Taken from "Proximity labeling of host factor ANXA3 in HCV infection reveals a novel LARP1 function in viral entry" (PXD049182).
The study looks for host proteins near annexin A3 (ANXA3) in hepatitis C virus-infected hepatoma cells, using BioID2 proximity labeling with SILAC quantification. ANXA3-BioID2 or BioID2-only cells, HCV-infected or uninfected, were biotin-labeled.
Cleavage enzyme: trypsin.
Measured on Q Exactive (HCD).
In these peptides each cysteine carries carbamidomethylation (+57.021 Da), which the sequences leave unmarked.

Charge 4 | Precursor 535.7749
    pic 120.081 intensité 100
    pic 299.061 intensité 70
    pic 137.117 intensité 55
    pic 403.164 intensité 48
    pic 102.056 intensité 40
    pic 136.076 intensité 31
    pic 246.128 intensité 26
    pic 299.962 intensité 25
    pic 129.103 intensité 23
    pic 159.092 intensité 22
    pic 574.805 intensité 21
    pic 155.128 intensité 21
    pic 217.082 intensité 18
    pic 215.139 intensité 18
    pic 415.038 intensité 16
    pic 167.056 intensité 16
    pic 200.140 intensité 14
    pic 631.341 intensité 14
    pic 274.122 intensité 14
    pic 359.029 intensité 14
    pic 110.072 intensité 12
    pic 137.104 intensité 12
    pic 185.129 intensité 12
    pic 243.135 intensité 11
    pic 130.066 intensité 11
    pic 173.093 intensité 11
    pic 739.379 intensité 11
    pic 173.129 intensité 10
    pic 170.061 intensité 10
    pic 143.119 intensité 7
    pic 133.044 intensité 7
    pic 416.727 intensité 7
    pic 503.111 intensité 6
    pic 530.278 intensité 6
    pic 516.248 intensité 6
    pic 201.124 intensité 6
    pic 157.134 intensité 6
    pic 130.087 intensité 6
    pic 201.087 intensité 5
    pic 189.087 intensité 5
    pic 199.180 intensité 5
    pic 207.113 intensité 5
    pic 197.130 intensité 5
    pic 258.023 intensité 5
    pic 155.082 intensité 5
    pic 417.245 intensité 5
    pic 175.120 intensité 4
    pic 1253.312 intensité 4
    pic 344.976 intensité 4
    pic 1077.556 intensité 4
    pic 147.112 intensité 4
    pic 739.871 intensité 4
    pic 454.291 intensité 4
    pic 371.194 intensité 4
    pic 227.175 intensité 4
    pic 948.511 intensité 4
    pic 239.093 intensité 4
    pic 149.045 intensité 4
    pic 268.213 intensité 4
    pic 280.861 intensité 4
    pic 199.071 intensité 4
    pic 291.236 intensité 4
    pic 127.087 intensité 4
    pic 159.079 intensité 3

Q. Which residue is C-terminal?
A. K, that is, lysine.

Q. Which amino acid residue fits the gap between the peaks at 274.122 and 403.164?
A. A difference of 129.042 is observed; it matches glutamate (E), residue mass 129.043.

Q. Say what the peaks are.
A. 120.081 imm. F, 137.117 y1-H2O, 403.164 b3, 102.056 imm. E, 136.076 imm. Y, 246.128 a2, 574.805 y9^2, 155.128 y1, 631.341 y10^2, 274.122 b2, 739.379 y12^2, 133.044 a1, 530.278 y8-H2O^2, 516.248 b4, 417.245 y6^2, 1077.556 y8, 454.291 y3, 948.511 y7, 291.236 y2

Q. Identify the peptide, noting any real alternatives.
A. CLELFSELAEDK[Label:13C(6)15N(2)]ENYK[Label:13C(6)15N(2)]K[Label:13C(6)15N(2)]
Match probability: 0.99

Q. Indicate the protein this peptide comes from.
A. Heat shock protein HSP 90-beta (HSP90AB1, P08238, Homo sapiens), residues 412 to 428.